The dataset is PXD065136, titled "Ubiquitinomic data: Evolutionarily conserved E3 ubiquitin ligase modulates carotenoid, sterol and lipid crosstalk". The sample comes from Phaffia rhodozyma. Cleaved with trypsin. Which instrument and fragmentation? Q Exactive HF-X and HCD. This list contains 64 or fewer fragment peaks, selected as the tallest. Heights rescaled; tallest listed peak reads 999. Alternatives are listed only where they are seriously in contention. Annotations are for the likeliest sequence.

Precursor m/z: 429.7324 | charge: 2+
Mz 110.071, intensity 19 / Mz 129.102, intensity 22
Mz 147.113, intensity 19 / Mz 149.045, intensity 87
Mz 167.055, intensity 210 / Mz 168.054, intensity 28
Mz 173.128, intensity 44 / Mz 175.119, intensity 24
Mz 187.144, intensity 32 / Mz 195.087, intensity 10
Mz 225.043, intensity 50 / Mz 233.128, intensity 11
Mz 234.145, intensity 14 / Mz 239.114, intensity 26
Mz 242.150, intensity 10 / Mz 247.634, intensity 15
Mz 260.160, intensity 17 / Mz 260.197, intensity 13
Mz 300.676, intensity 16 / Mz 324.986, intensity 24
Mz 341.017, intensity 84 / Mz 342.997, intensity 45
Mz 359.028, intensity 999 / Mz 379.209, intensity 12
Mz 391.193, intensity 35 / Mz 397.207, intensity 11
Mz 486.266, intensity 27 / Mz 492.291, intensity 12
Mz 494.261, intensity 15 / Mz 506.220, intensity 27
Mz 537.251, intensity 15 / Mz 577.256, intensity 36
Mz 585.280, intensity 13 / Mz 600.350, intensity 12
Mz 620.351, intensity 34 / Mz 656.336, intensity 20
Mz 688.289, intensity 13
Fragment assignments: 175.119 y1, 492.291 y4, 620.351 y5, 379.209 y6 2+, 239.114 b2, 110.071 immonium H
Proposed sequence: THQVAFR
Posterior probability: 0.90
PTMs: none
Molecular formula: C38H59N13O10
Calculated mass: 857.4508 Da
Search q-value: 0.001
Protein: Transcription initiation factor TFIID, subunit TAF1 (A0A0F7SSX4)
Position in protein: 597-603